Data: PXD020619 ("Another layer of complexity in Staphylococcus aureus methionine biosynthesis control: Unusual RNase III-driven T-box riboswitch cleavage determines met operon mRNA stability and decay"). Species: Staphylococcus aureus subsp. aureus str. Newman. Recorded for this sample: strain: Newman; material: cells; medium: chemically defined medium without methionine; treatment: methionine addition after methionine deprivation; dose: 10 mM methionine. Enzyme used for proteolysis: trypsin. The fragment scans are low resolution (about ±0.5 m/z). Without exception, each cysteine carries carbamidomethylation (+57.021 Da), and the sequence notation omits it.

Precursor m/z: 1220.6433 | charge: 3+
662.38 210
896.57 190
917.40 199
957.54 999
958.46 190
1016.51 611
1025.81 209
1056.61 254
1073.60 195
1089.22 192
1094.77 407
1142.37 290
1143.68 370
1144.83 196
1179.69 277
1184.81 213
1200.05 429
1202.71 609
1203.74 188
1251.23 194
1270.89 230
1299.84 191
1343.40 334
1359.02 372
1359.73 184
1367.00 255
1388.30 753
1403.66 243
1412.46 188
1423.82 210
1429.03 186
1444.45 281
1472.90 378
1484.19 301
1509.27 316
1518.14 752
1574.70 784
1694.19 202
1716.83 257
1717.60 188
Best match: QVDGIIFLGGTITEEMKELINQSSVPVVVSGTNGK
Match probability: 90%
Theoretical neutral mass: 3658.9128 Da; Intensity explained: 47%; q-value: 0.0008; Source protein: Catabolite control protein A (ccpA, P67655); Position in protein: 116-150; Protein's organism: Staphylococcus aureus
Peak assignments:
y10 957.54
y30^2 1574.70
y29^2 1518.14
b20^2 1094.77
y15 1472.90
y26^2 1359.02
y12 1143.68
b25-H2O^2 1343.40
y28^2 1444.45
y33^2 1716.83
y11 1056.61
y7 662.38
b17^2 917.40
y12+i 1144.83
a11 1073.60
y10+i 958.46